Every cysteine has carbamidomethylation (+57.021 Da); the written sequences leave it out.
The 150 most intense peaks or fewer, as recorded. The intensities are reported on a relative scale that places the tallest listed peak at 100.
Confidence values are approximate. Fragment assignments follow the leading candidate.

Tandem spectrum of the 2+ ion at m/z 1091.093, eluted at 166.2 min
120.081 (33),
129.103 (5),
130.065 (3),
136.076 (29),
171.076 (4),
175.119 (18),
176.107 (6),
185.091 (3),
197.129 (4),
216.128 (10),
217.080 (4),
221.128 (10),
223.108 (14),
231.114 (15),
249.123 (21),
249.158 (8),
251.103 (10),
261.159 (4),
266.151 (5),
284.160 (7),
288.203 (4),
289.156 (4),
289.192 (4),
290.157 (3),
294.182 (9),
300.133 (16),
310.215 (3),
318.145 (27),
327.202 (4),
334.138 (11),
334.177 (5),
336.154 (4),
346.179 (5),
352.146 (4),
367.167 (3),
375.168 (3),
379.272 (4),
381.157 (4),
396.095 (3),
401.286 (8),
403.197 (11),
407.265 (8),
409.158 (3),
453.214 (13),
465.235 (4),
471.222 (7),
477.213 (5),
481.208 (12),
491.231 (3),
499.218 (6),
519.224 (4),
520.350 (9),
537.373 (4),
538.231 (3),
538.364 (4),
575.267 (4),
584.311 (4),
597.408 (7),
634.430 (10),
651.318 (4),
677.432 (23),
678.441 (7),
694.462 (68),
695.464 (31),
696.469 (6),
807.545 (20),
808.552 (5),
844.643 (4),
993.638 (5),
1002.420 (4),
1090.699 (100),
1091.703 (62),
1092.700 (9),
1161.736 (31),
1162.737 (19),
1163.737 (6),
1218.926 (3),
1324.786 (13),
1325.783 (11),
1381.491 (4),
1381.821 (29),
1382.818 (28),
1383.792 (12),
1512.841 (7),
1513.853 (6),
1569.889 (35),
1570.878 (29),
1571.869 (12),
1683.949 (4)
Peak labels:
175.119,y1+
288.203,y2+
401.286,y3+
597.408,y5+
694.462,y6+
807.545,y7+
993.638,y9+
1161.736,y11+
1324.786,y12+
1381.821,y13+
1569.889,y15+
249.123,b2+
336.154,b3+
499.218,b4+
677.432,y6-NH3+
231.114,b2-H2O+
318.145,b3-H2O+
481.208,b4-H2O+
651.318,b6-H2O+
221.128,a2+
471.222,a4+
185.091,internal PS
197.129,internal PV
223.108,internal SY-CO
251.103,internal SY
266.151,internal PSV-H2O
284.160,internal PSV
294.182,internal PPV
310.215,internal VLP
334.177,internal YIG
407.265,internal VLPP
465.235,internal TSYI
520.350,internal PPVIL
120.081,imm F
136.076,imm Y
678.441,y6-NH3+ isotope
695.464,y6+ isotope
696.469,y6+ 2nd isotope
808.552,y7+ isotope
1162.737,y11+ isotope
1163.737,y11+ 2nd isotope
1325.783,y12+ isotope
1382.818,y13+ isotope
Proposed sequence: FTSYIGMGYAPSVLPPVILR
Certainty: secure
Formula: C104H161N23O26S | Explained intensity: 59% | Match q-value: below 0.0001 | Protein: Glycine dehydrogenase (decarboxylating) (gcvP, B4F0N7) | Order not shown by the fragments: F1-T2, G6-M7, A10-P11, S12-V13, P16-V17

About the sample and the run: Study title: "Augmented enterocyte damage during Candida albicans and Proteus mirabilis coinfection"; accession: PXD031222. Species in the dataset: Candida albicans and Proteus mirabilis HI4320. The proteins were cleaved with trypsin. The instrument in this experiment was Q Exactive HF.